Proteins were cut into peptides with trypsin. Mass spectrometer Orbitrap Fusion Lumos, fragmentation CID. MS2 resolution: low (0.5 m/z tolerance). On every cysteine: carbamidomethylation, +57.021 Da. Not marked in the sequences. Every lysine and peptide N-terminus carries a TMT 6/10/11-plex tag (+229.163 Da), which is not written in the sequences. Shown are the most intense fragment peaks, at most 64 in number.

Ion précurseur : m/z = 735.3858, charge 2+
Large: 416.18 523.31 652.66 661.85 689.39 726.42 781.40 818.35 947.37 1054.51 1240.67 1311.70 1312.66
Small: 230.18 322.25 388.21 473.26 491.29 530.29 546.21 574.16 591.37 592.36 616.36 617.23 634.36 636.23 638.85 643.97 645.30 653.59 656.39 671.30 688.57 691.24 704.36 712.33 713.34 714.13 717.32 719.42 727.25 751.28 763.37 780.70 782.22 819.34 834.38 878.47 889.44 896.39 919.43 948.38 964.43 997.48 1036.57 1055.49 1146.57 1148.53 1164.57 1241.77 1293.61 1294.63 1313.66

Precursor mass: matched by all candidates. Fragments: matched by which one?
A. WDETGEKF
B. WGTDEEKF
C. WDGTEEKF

It's B: WGTDEEKF.

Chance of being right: 0.99
Peaks accounted for: 689.39: b4; 781.40: y4; 1054.51: y7; 726.42: prec-H2O^2; 523.31: y2; 947.37: b6; 818.35: b5; 416.18: b1; 896.39: y5; 997.48: y6; 763.37: y4-H2O; 574.16: b3; 388.21: a1; 473.26: b2; 634.36: y3-H2O; 782.22: y4+i; 1055.49: y7+i; 919.43: a6; 948.38: b6+i; 878.47: y5-H2O; 671.30: b4-H2O; 819.34: b5+i